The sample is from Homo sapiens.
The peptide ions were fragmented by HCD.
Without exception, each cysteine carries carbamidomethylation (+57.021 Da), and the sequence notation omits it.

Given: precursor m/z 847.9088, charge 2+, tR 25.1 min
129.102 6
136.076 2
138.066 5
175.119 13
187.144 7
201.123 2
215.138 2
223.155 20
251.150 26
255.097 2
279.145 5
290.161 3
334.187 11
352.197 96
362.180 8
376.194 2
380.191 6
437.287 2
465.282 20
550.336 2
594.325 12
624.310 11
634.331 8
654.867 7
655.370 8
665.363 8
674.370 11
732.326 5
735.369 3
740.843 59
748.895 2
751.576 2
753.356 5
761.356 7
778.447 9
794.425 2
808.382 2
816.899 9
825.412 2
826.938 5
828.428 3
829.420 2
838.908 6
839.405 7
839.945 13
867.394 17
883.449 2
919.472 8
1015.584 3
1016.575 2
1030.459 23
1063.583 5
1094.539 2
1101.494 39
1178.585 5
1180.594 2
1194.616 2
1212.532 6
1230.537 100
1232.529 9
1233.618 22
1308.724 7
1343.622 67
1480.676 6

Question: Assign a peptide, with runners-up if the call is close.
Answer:
- TLHIEAYNETFSNR [very high, 99%]

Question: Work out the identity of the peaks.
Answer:
immonium Y 136.076
y(1)+ 175.119
a(2)+ 187.144
b(2)+ 215.138
internal LH-CO 223.155
internal LH 251.150
b(3)-H2O+ 334.187
b(3)+ 352.197
internal HIE-H2O 362.180
y(3)+ 376.194
internal HIE 380.191
a(4)+ 437.287
b(4)+ 465.282
b(5)+ 594.325
y(5)+ 624.310
b(6)+ 665.363
y(12)-NH3++ 732.326
y(12)++ 740.843
y(6)+ 753.356
b(7)+ 828.428
precursor-H2O++ 838.908
precursor-H2O++ isotope 839.405
y(7)+ 867.394
y(8)+ 1030.459
y(9)+ 1101.494
y(10)-H2O+ 1212.532
y(10)+ 1230.537
y(11)+ 1343.622
y(12)+ 1480.676

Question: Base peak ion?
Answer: It is y(10)+ at m/z 1230.537: the last 10 residues (EAYNETFSNR), charge 1+.

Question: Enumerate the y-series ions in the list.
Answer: y1, y3, y5, y6, y7, y8, y9, y10, y11 and y12.

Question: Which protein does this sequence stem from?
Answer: SEC14-like protein 1 (SEC14L1, Q92503), residues 92 to 105.